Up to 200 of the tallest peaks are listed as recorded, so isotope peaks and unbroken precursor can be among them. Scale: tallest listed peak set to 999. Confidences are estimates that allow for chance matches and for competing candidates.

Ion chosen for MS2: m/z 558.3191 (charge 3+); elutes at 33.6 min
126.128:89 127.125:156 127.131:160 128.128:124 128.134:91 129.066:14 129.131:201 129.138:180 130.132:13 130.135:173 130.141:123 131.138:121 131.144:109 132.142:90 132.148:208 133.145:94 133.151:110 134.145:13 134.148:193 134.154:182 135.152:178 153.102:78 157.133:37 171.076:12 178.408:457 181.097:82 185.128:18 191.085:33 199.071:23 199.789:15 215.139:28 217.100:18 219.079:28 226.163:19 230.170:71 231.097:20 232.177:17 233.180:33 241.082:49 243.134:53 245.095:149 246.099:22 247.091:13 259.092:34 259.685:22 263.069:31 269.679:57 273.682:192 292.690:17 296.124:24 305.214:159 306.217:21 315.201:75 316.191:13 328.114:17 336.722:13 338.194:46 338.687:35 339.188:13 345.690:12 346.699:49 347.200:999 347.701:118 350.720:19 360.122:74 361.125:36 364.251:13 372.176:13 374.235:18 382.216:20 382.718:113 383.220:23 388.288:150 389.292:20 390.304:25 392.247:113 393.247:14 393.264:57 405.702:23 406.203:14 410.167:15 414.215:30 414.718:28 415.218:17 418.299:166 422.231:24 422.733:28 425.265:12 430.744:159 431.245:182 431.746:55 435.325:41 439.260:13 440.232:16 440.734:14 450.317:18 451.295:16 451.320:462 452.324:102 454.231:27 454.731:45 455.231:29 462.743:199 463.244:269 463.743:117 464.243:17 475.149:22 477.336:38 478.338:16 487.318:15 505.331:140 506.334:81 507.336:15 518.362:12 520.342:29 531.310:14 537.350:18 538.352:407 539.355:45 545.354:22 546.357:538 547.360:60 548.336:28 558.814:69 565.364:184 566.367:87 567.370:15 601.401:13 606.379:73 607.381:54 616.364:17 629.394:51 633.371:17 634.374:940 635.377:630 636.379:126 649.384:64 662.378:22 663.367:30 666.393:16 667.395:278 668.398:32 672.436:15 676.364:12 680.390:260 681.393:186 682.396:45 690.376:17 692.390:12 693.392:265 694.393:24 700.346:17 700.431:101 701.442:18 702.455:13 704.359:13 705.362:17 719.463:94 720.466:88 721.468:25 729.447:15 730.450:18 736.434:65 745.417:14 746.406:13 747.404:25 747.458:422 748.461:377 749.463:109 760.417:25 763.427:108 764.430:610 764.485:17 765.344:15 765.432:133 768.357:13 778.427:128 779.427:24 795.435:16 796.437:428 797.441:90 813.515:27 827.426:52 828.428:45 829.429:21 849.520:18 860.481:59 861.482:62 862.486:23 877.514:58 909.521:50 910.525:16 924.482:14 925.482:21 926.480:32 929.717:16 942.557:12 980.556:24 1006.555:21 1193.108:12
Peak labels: 764.430 -> b4; 546.357 -> b2; 451.320 -> y1; 796.437 -> y4; 538.352 -> y2; 667.395 -> y3; 693.392 -> b3; 132.148 -> reporter ion; 129.131 -> reporter ion; 134.148 -> reporter ion; 134.154 -> reporter ion; 129.138 -> reporter ion; 135.152 -> reporter ion; 130.135 -> reporter ion; 418.299 -> b1; 127.131 -> reporter ion; 305.214 -> whole tag; 127.125 -> reporter ion; 765.432 -> b4 13C; 778.427 -> y4-18; 128.128 -> reporter ion; 130.141 -> reporter ion; 131.138 -> reporter ion; 133.151 -> reporter ion; 131.144 -> reporter ion; 452.324 -> y1 13C; 700.431 -> b4-64; 133.145 -> reporter ion; 128.134 -> reporter ion; 797.441 -> y4 13C; 132.142 -> reporter ion; 126.128 -> reporter ion; 736.434 -> a4; 649.384 -> y3-18; 861.482 -> b5-17 13C; 547.360 -> b2 13C; 860.481 -> b5-17; 877.514 -> b5; 269.679 -> y2(2+); 629.394 -> b3-64; 909.521 -> y5; 539.355 -> y2 13C; 668.398 -> y3 13C; 520.342 -> y2-18; 813.515 -> b5-64; 390.304 -> a1; 747.404 -> b4-17; 694.393 -> b3 13C; 980.556 -> y6; 779.427 -> y4-18 13C; 862.486 -> b5-17 13C2; 306.217 -> whole tag 13C; 1006.555 -> b6; 226.163 -> y1(2+); 849.520 -> a5; 910.525 -> y5 13C; 372.176 -> internal IEE; 130.132 -> reporter ion; 134.145 -> reporter ion; 676.364 -> b3-17; 518.362 -> a2; 942.557 -> b6-64
Top hit: [TMTpro]-LQM[Oxidation]AIEESK[TMTpro] (0.99)
Mods: a TMTpro tag on the N-terminus, oxidation on M3 and a TMTpro tag on K9
Chemical formula: C60[13C]14H127N13[15N]4O23S
Calculated mass: 1671.9363 Da
Precursor error: -0.5 ppm
Intensity explained: 43%
Bonds covered: 8 of 8
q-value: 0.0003
Protein match: Epsin-1 (EPN1, Q9Y6I3)
Position in protein: 238-246
Neutral mass: 1671.935 Da
Residues whose order the peaks leave open: none

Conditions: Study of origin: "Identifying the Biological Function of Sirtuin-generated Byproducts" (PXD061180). Derived from Homo sapiens. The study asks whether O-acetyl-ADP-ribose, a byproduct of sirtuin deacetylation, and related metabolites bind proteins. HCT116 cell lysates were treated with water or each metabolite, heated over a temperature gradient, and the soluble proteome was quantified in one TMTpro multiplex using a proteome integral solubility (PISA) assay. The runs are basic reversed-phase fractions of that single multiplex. Sample details: strain: HCT116; material: cell lysate; extract: soluble fraction after 48-58 °C heat gradient; multiplexed treatments: water control, O-acetyl-ADP-ribose, ADP-ribose, nicotinamide, NAD, AMP (1 mM each). Proteins were subjected to digestion with trypsin. Instrument: Orbitrap Fusion Lumos (fragmentation by HCD).